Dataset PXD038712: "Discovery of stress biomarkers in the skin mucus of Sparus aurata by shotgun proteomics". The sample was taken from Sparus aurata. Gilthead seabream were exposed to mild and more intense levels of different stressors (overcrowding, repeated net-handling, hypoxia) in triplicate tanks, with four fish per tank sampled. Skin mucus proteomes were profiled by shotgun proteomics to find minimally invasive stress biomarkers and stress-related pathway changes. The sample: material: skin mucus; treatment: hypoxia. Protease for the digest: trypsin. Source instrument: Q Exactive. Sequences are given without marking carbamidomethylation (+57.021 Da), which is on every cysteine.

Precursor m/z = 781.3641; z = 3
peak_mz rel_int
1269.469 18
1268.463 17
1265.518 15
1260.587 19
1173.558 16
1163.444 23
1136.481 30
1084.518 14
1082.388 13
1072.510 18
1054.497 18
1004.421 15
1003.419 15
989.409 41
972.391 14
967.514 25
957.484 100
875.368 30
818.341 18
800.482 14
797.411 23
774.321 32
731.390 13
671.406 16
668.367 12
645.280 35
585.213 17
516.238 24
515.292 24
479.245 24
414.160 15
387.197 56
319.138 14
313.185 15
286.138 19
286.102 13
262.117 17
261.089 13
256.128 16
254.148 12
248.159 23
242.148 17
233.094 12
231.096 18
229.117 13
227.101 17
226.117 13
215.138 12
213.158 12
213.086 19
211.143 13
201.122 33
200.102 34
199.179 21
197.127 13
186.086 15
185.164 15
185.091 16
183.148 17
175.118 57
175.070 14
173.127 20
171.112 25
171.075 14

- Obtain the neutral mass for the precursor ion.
  The expression (m/z − 1.00728) × 3 evaluates to 2341.070 Da.

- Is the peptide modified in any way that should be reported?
  No, there is none to report.

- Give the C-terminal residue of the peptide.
  That is arginine (R).

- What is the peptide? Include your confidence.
  SSVGNFILGTTEFNTEEEPDR
Confidence: 99%

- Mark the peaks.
  175.118 -> y1; 387.197 -> y3; 516.238 -> y4; 645.280 -> y5; 774.321 -> y6; 875.368 -> y7; 989.409 -> y8; 1136.481 -> y9; 1265.518 -> y10; 175.070 -> b2; 972.391 -> y8-NH3; 256.128 -> b3-H2O; 319.138 -> internal GNF
Apparently also in the isolation window: AQLQQVEVALSTDPENEDLLK/3 at m/z 780.74, with 200.102 -> b2; 313.185 -> b3; 668.367 -> b6; 731.390 -> y6; 797.411 -> b7; 957.484 -> y8; 967.514 -> b9; 1072.510 -> y9; 1173.558 -> y10; 1260.587 -> y11